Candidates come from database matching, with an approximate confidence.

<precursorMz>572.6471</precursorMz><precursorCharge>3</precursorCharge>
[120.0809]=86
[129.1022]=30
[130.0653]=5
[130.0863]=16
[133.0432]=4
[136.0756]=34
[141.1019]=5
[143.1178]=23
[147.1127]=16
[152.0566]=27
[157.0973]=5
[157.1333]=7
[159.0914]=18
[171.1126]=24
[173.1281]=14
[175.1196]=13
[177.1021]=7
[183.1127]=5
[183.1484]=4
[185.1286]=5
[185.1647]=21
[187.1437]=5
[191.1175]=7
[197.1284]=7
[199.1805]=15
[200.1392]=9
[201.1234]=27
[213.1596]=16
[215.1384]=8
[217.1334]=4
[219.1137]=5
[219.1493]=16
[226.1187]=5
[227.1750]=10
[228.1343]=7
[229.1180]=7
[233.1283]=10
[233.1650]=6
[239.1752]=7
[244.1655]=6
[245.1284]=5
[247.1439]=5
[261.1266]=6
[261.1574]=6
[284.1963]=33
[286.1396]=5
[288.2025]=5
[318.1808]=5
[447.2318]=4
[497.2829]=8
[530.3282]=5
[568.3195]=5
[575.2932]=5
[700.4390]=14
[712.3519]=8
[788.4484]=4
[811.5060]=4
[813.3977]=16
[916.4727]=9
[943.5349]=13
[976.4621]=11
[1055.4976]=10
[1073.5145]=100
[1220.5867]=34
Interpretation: LGLLVFPYTHQNWK
Confidence: confident, 99%
Modified residues: none; Chemical formula: C84H122N20O19; Calculated monoisotopic mass: 1714.9195 Da; Error: -0.0 ppm; Explained intensity: 65%; Protein match: Protein YIF1A (Yif1a, Q91XB7); Residues: 106-119; Measured neutral mass: 1714.919 Da
Assigned peaks:
- 147.1127: y1 +K
- 447.2318: y3 +NW
- 575.2932: y4 +Q
- 712.3519: y5 +H
- 813.3977: y6 +T
- 976.4621: y7 +Y
- 1073.5145: y8 +P
- 1220.5867: y9 +F
- 171.1126: b2 +LG
- 284.1963: b3 +L
- 129.1022: y1-H2O
- 130.0863: y1-NH3
- 1055.4976: y8-H2O
- 143.1178: a2
- 185.1647: LV-CO internal
- 199.1805: LL-CO internal
- 213.1596: LV internal
- 217.1334: FP-CO internal
- 219.1493: VF-CO internal
- 227.1750: LL internal
- 245.1284: FP internal
- 247.1439: VF internal
- 120.0809: immonium F
- 136.0756: immonium Y
- 159.0914: immonium W

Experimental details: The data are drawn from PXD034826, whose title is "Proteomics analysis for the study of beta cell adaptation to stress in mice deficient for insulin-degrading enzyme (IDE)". The sample was obtained from Mus musculus. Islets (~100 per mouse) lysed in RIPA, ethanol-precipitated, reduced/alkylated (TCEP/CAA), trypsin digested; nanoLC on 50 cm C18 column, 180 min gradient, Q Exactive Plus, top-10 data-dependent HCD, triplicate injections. Sample details: strain: NOD; material: pancreatic islets. For digestion, trypsin was used. Charge deconvolution was applied to those fragments whose charge was readable.